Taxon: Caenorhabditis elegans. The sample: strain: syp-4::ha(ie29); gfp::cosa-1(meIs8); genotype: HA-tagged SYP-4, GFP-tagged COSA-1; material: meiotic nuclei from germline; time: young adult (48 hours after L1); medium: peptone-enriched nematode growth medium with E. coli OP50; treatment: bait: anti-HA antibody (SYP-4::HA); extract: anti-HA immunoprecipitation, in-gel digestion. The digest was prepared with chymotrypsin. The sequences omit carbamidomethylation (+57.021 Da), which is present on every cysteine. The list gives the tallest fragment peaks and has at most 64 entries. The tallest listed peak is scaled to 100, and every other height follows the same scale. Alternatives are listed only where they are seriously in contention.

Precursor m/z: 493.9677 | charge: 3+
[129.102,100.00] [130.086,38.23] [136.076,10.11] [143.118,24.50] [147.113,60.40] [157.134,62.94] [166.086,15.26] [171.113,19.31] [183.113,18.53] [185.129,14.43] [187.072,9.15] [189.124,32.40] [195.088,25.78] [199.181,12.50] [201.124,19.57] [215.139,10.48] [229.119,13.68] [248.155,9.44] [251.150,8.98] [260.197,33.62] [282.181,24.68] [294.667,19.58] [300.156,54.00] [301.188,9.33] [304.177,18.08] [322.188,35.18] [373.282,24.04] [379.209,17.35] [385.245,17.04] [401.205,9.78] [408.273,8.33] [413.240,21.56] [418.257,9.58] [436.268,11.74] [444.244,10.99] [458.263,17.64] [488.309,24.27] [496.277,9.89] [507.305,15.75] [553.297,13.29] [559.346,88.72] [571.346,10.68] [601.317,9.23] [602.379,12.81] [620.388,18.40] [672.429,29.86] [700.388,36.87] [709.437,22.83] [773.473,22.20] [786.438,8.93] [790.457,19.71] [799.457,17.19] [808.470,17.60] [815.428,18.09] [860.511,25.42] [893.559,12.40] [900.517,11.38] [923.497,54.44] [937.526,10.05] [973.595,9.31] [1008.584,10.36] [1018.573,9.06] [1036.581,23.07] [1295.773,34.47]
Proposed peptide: ALHGKISTIADLIK
How sure: very strong
Modified residues: none
Matched intensity: 65%
Bond coverage: 12 of 13
Protein match: Small-subunit processome Utp12 domain-containing protein (CELE_T10B5.3, O76407)
Position in protein: 189-202
Taxon: Caenorhabditis elegans
Measured neutral mass: 1478.881 Da
Cleavage: one end was not made by the enzyme
Fragment annotation: y1 +K at 147.113 | y2 +I at 260.197 | y3 +L at 373.282 | y4 +D at 488.309 | y5 +A at 559.346 | y6 +I at 672.429 | y7 +T at 773.473 | y8 +S at 860.511 | y9 +I at 973.595 | y12 +HGK at 1295.773 | b2 +AL at 185.129 | b3 +H at 322.188 | b4 +G at 379.209 | b5 +K at 507.305 | b6 +I at 620.388 | b8 +ST at 808.470 | y1-H2O at 129.102 | y1-NH3 at 130.086 | y11-NH3++ at 571.346 | b3-H2O at 304.177 | b6-H2O at 602.379 | b8-H2O at 790.457 | a2 at 157.134 | internal-IS-H2O at 183.113 | internal-AD at 187.072 | internal-HG at 195.088 | internal-IS at 201.124 | internal-TI at 215.139 | internal-DL at 229.119 | internal-LH at 251.150 | internal-IAD at 300.156 | internal-TIAD at 401.205 | internal-IADL at 413.240 | internal-LHGK at 436.268